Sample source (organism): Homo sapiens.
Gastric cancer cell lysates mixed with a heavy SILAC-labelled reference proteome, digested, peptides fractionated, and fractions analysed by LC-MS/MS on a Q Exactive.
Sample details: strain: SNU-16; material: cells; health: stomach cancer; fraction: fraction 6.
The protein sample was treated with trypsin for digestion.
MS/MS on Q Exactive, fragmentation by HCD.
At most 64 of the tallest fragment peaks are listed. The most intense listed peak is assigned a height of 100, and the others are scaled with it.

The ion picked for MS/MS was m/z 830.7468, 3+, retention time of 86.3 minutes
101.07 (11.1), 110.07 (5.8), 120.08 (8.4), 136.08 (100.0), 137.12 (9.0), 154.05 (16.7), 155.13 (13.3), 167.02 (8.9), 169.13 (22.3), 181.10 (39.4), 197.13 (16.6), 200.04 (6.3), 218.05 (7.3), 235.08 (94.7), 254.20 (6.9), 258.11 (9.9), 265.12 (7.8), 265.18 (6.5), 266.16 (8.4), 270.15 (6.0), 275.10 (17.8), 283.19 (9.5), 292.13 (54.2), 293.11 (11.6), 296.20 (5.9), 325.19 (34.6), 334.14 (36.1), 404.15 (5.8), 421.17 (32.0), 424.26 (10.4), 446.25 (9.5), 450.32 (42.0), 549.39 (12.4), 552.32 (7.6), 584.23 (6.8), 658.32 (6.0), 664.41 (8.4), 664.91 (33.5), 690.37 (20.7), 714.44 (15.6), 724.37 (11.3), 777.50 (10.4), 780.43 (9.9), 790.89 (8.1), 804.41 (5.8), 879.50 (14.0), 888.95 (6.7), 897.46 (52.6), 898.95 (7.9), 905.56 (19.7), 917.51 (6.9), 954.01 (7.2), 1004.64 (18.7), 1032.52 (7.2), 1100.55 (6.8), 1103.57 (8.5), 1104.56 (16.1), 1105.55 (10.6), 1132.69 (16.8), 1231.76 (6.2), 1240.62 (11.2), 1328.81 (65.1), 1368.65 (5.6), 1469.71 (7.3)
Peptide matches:
- YQEYIPVQTGAHADLNPFYQK[Label:13C(6)15N(2)] (99%)
Modifications: a heavy SILAC label on K21; Chemical formula: C109[13C]6H164N26[15N]2O34; Theoretical neutral mass: 2489.2107 Da; Share of listed intensity explained: 44%; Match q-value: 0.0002; Protein: ATP-dependent RNA helicase DHX29 (DHX29, Q7Z478); Residues: 808-828; Order not shown by the fragments: Y1-Q2, P6-Q8, G10-A11, P17-F18
Assigned peaks: 101.07 imm Q; 110.07 imm H; 120.08 imm F; 136.08 imm Y; 137.12 y1-H2O; 155.13 y1; 265.18 y2-H2O; 266.16 y2-NH3; 275.10 b2-NH3; 283.19 y2; 292.13 b2; 325.19 PVQ internal; 404.15 b3-NH3; 421.17 b3; 446.25 y3; 584.23 b4; 690.37 y5; 790.89 y14-NH3++; 804.41 y6; 888.95 y16-NH3++; 897.46 y16++; 917.51 y7; 954.01 y17++; 1032.52 y8; 1103.57 y9; 1104.56 b9-H2O; 1240.62 y10; 1368.65 y12; 1469.71 y13